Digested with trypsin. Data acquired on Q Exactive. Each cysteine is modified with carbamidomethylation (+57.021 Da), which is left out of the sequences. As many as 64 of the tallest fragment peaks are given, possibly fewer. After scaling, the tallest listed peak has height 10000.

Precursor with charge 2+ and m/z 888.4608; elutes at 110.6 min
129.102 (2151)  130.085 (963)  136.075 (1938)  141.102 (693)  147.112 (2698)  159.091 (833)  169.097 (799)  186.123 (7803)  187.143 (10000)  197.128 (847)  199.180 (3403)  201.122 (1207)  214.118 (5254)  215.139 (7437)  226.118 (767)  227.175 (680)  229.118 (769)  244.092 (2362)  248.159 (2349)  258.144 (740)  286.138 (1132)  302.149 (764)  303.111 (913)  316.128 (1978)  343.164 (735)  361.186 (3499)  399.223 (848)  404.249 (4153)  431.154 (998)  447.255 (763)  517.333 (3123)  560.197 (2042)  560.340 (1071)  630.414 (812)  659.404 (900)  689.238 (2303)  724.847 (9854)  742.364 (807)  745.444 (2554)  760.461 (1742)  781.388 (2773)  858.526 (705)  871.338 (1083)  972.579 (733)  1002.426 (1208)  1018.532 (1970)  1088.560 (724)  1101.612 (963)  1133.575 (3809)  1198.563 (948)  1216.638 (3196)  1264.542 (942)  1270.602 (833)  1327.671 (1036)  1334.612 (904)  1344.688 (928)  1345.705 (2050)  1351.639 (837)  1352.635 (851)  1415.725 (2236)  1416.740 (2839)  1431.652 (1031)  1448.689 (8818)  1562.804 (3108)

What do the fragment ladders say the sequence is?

A precursor at m/z 888.4608 with charge 2+ means a neutral mass of 1774.907 Da.

y ions, from the C-terminus, starting at water plus a proton (19.018):
y1 147.112: +128.094 = K
y2 248.159: +101.047 = T
y 404.249: +156.090 = a gap that could be R, or G + V
y 517.333: +113.084 = L/I
y 630.414: +113.081 = L/I
y 745.444: +115.030 = D
y 858.526: +113.082 = L/I
y 1101.612: +243.086 = a gap that could be D + Q, or E + N, or G + W
y 1216.638: +115.026 = D
y 1344.688: +128.050 = Q
y 1415.725: +71.037 = A
y 1562.804: +147.079 = F
MH+ - last y ion: 213.11 = a gap that could be G + R, or N + V

Take a proton (1.007) as the start and read the b series from the N-terminus:
b2 214.118: +213.111 = a gap that could be G + R, or N + V
b3 361.186: +147.068 = F

So far the sequence reads <gap 213.111>FAQD<gap 243.086>LDLL<gap 156.090>TK, with masses in place of the unread parts. Leu and Ile weigh the same, so both are written L.

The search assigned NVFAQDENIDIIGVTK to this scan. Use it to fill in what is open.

- NV: calculated 213.111, observed 213.111
- EN: calculated 243.086, observed 243.086
- GV: calculated 156.090, observed 156.090
Peptide mass: 1774.910 Da (calculated).

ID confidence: 0.99
Fragment ions: 129.102: y1-H2O; 130.085: y1-NH3; 147.112: y1; 186.123: a2; 214.118: b2; 248.159: y2; 258.144: internal-GVT; 361.186: b3; 399.223: internal-DIIG; 404.249: y4; 517.333: y5; 630.414: y6; 745.444: y7; 858.526: y8; 1101.612: y10; 1216.638: y11; 1327.671: y12-NH3; 1344.688: y12; 1415.725: y13; 1416.740: y13 isotope; 1562.804: y14